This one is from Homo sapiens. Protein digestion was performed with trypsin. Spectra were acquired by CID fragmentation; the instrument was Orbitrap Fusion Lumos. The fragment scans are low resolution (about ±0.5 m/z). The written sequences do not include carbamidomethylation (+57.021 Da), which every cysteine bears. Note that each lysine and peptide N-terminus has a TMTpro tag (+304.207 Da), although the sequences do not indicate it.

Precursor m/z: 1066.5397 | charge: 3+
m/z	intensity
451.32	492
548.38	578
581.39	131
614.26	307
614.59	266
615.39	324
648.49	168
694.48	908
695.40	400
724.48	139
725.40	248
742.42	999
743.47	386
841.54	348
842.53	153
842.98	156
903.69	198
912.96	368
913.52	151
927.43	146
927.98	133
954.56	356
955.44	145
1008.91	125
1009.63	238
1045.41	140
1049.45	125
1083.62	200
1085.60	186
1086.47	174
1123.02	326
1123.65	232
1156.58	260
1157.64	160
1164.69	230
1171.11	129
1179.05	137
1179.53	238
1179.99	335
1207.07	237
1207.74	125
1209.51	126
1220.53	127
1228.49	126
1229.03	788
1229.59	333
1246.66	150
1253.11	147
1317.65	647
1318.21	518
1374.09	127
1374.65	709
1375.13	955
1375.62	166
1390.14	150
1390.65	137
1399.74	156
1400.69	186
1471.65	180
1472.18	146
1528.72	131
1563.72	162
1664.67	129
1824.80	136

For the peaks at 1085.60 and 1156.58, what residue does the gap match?
The spacing comes out at 70.98. That corresponds to alanine (A), residue mass 71.04.

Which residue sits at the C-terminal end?
That is lysine (K).

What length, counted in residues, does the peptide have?
Residues: 20.

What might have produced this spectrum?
{"EFIPYMANEYNFQYELVQYK": "secure, 99%"}

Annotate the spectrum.
* 451.32 = y1+
* 581.39 = b2+
* 614.26 = y2+
* 694.48 = b3+
* 695.40 = b3+ 13C
* 724.48 = y3-H2O+
* 725.40 = y3-NH3+
* 742.42 = y3+
* 743.47 = y3+ 13C
* 841.54 = y4+
* 842.53 = y4+ 13C
* 954.56 = y5+ or b5+
* 1083.62 = y6+
* 1085.60 = b6+
* 1123.02 = y15++ or b15++
* 1156.58 = b7+
* 1157.64 = b7+ 13C
* 1179.53 = b16++
* 1229.03 = b17++
* 1246.66 = y7+
* 1253.11 = y17++
* 1374.65 = y8+ or b19++
* 1399.74 = b9+

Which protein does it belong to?
UDP-glucose:glycoprotein glucosyltransferase 1 (UGGT1, Q9NYU2), residues 1301 to 1320.

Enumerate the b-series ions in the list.
b2, b3, b6, b7, b9, b16 and b17.

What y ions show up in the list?
y1, y2, y3, y4, y6, y7 and y17.

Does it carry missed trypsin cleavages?
No missed cleavages.